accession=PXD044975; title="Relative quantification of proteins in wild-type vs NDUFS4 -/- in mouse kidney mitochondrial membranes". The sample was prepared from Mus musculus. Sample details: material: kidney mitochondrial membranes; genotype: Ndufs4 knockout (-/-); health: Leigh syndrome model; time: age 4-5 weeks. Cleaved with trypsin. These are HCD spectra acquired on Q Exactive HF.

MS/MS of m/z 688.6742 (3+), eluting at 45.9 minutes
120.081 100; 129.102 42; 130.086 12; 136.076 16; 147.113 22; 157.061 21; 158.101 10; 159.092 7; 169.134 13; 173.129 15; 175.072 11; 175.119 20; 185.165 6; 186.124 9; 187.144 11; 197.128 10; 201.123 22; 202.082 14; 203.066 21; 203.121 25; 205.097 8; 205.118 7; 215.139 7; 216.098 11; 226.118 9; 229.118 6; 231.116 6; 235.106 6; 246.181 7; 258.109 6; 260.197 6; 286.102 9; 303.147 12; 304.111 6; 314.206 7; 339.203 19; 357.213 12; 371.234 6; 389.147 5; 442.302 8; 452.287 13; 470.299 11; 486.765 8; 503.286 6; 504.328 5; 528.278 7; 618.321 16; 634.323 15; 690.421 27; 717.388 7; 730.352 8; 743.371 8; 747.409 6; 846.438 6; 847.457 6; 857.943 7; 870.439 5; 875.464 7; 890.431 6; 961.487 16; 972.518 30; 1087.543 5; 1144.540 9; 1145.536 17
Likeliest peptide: SDFGGTGGGKLDPGAIMEQVK
Certainty: 0.99
Could also be: none close
Elemental formula: C88H142N24O31S
Share of listed intensity explained: 43%
Cleavages seen: 10 of 20
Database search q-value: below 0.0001
Taxon: Mus musculus
Peptide ends: one end was not made by the enzyme
Residues whose order the peaks leave open: S1-D2, G4-L11, G14-A15, E18-Q19
Annotated peaks: {"120.081": "Imm-F", "129.102": "y1-H2O", "130.086": "y1-NH3", "147.113": "y1", "175.072": "a2", "203.066": "b2", "216.098": "int(GGT)", "226.118": "int(PGA)", "246.181": "y2", "339.203": "int(PGAI)", "357.213": "y3-NH3", "389.147": "b4-H2O", "486.765": "y9^2+", "503.286": "y4", "634.323": "y5", "747.409": "y6", "857.943": "y18^2+", "875.464": "y8", "972.518": "y9", "1087.543": "y10"}